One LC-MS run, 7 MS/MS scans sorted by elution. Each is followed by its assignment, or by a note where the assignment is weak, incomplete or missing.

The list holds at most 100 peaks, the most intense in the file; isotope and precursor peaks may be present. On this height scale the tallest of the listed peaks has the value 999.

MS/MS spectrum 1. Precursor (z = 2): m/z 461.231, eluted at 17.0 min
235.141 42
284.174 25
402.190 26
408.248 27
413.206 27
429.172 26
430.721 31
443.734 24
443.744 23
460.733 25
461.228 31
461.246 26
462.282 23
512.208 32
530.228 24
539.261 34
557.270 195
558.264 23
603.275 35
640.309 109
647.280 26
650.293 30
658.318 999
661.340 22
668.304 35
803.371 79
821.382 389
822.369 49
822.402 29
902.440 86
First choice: VYTSGEHK at M+1
Confidence in the match: 0.99
Molecular formula: C40H61N11O14 | Calculated mass: 919.4399 Da | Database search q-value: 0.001 | Precursor neutral mass: 920.447 Da (M+1 peak) | Residues the ladder does not order: S4-E6, H7-K8
Ions assigned: 284.174 (y2+); 402.190 (y7-H2O++); 460.733 (prec++); 539.261 (y5-H2O+); 557.270 (y5+); 640.309 (y6-H2O+); 658.318 (y6+); 803.371 (y7-H2O+); 821.382 (y7+)

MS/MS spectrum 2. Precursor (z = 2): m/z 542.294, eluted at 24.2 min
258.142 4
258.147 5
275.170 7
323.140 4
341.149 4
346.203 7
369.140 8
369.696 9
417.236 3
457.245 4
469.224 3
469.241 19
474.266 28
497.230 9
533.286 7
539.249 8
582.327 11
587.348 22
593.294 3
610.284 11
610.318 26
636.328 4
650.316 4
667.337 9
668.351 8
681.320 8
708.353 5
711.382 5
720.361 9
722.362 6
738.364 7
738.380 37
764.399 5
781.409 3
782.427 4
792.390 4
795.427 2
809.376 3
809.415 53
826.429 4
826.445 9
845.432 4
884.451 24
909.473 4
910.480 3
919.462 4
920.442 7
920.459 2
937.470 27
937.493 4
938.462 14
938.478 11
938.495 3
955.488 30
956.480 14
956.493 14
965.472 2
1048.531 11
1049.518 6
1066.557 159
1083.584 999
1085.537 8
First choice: KAD(-h2o)EALGAAQK
Confidence in the match: 0.55
Alternative assignments: KADE(-h2o)ALGAAQK (0.30)
The site of the modification is ambiguous.
Precursor neutral mass: 1082.573 Da
Ions assigned, assuming the first: 258.147 (y2-NH3+); 275.170 (y2+); 346.203 (y3+); 369.696 (b8++); 457.245 (y5-NH3+); 469.241 (b10++); 474.266 (y5+); 497.230 (b5+); 533.286 (prec-H2O++); 582.327 (a6+); 587.348 (y6+); 593.294 (b6-NH3+); 610.318 (b6+); 650.316 (b7-NH3+); 667.337 (b7+); 720.361 (b8-H2O+); 738.380 (b8+); 792.390 (b9-NH3+); 809.415 (b9+); 884.451 (y9+); 909.473 (a10+); 910.480 (a10+ isotope); 919.462 (b10-H2O+); 920.442 (b10-NH3+); 920.459 (b10-H2O+ isotope); 937.470 (b10+); 938.462 (y10-NH3+); 938.478 (b10+ isotope); 955.488 (y10+); 956.493 (y10+ isotope); 1083.584 (prec+)

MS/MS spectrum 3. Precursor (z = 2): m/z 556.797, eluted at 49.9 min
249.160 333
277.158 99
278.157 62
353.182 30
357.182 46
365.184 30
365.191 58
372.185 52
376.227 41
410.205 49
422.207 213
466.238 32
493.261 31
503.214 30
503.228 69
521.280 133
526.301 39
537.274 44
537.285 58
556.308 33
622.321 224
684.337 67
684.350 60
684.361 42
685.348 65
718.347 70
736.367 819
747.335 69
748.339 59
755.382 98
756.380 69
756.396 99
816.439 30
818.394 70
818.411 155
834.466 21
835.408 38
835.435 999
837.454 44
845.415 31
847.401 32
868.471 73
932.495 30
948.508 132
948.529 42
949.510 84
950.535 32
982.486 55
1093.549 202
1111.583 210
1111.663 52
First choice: YLVNTVGMSK at M+1
Confidence in the match: 0.99
Molecular formula: C49H82N12O15S | Calculated mass: 1110.5743 Da | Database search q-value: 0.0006 | Precursor neutral mass: 1111.579 Da (M+1 peak) | Residues the ladder does not order: M8-K10
Ions assigned: 249.160 (a2+); 277.158 (b2+); 365.184 (y3+); 372.185 (internal NTVG); 376.227 (b3+); 422.207 (y4+); 521.280 (y5+); 622.321 (y6+); 718.347 (y7-H2O+); 736.367 (y7+); 818.411 (y8-NH3+); 835.435 (y8+); 948.508 (y9+); 949.510 (y9+ isotope); 1111.583 (prec+)

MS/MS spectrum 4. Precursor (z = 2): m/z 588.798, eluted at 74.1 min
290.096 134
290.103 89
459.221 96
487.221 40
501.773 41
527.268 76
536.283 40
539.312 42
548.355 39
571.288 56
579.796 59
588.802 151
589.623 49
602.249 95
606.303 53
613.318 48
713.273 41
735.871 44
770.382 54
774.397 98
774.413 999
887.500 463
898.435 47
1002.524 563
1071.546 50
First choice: SSDLD(-h2o)EFILR
Confidence in the match: 0.25
Alternative assignments: SSDLDE(-h2o)FILR (0.15)
The site of the modification is ambiguous.
Precursor neutral mass: 1175.581 Da
Ions assigned, assuming the first: 290.096 (b3+); 487.221 (internal LD(-h2o)EF); 536.283 (y9-H2O++); 548.355 (y4+); 579.796 (prec-H2O++); 588.802 (prec++); 774.413 (y6+); 887.500 (y7+); 1002.524 (y8+); 1071.546 (y9-H2O+)

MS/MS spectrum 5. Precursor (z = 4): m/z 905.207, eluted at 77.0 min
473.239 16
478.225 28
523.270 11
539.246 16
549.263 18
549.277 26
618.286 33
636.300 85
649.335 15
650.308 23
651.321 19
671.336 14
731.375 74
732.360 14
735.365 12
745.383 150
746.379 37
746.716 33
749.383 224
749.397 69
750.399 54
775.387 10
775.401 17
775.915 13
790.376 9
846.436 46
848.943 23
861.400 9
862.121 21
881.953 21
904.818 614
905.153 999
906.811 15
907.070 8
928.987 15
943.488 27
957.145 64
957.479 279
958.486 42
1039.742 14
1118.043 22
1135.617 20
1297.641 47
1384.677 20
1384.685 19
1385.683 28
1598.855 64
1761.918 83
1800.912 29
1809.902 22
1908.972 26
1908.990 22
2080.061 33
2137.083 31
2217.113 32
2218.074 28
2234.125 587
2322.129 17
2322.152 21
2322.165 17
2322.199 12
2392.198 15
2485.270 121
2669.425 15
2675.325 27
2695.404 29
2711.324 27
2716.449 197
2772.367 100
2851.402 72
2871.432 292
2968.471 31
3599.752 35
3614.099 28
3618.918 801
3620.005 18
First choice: IYSGTQVPPPADASPGGNFYGGGNAEILNLDEIRK
Confidence in the match: 0.90
Molecular formula: C160H245N43O53 | Calculated mass: 3616.7798 Da | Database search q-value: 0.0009 | Source protein: Uncharacterized protein (A0A6M4B741) | Precursor neutral mass: 3616.799 Da | Residues the ladder does not order: I1-Q6, P10-D12, G17-N18, G21-K35
Ions assigned: 539.246 (internal PPADAS); 650.308 (b6+); 731.375 (b7-H2O+); 732.360 (b7-NH3+); 745.383 (y21+++); 749.383 (b7+); 846.436 (b8+); 943.488 (b9+); 957.145 (y28+++); 1297.641 (b13+); 1384.677 (b14+); 1385.683 (b14+ isotope); 1598.855 (y15+); 1761.918 (y16+); 1908.990 (y17+); 2080.061 (y19+); 2137.083 (y20+); 2217.113 (y21-NH3+); 2234.125 (y21+); 2392.198 (y23+); 2675.325 (y26+); 2772.367 (y27+); 2851.402 (y28-H2O+); 2968.471 (y29+)

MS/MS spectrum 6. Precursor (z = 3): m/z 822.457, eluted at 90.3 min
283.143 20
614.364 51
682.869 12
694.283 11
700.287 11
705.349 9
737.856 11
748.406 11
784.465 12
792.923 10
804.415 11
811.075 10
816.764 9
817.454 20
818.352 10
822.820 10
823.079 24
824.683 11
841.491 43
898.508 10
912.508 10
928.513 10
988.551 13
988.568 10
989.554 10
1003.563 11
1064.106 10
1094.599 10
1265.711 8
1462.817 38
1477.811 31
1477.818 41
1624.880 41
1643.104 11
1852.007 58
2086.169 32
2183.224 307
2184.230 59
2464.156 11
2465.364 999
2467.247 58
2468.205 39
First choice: GPQPPDILK(cam)PTYIFGGIPLTQR
Confidence in the match: 0.35
Precursor neutral mass: 2464.349 Da
Ions assigned: 283.143 (b3+); 614.364 (y5+); 682.869 (b12++); 705.349 (b7+); 784.465 (y7+); 841.491 (y8+); 988.551 (y9+); 989.554 (y9+ isotope); 1003.563 (b9+); 1462.817 (y13+); 1477.811 (b13+); 1624.880 (b14+); 1852.007 (b17+); 2086.169 (y18+); 2183.224 (y19+); 2184.230 (y19+ isotope); 2465.364 (prec+)

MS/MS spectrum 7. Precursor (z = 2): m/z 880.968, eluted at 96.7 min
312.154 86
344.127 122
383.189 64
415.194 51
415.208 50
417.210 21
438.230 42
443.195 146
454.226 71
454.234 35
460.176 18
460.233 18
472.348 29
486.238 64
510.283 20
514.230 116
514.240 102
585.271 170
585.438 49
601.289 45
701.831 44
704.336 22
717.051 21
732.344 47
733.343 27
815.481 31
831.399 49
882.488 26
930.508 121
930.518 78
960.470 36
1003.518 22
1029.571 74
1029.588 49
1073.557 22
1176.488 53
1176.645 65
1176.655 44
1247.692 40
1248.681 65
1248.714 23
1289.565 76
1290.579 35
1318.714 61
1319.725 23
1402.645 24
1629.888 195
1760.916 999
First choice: MPDVAAFVDDDILIVK
Confidence in the match: 0.99
Molecular formula: C80H129N17O25S | Calculated mass: 1759.9066 Da | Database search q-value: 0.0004 | Source protein: Phage protein (A0A6M4B7D8) | Precursor neutral mass: 1759.921 Da | Residues the ladder does not order: P2-D3, I14-K16
Ions assigned: 312.154 (internal PDV); 344.127 (b3+); 383.189 (internal PDVA); 443.195 (b4+); 454.226 (internal PDVAA); 472.348 (y4+); 486.238 (a5+); 514.230 (b5+); 585.271 (b6+); 585.438 (y5+); 732.344 (b7+); 733.343 (b7+ isotope); 815.481 (y7+); 831.399 (b8+); 930.518 (y8+); 1029.588 (y9+); 1176.488 (b11+); 1176.655 (y10+); 1247.692 (y11+); 1289.565 (b12+); 1290.579 (b12+ isotope); 1318.714 (y12+); 1319.725 (y12+ isotope); 1402.645 (b13+); 1629.888 (y15+); 1760.916 (prec+)

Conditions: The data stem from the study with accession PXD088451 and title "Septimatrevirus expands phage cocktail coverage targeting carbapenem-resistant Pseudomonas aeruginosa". Septimatrevirus and Pbunavirus phages were isolated and characterized for host range against carbapenem-resistant Pseudomonas aeruginosa, cytotoxicity and cocktail stability. Proteomics was used to characterize a purified phage preparation (virion proteins); a single run is deposited. Peptides were produced with trypsin as the protease. Tandem mass spectra were obtained on timsTOF HT.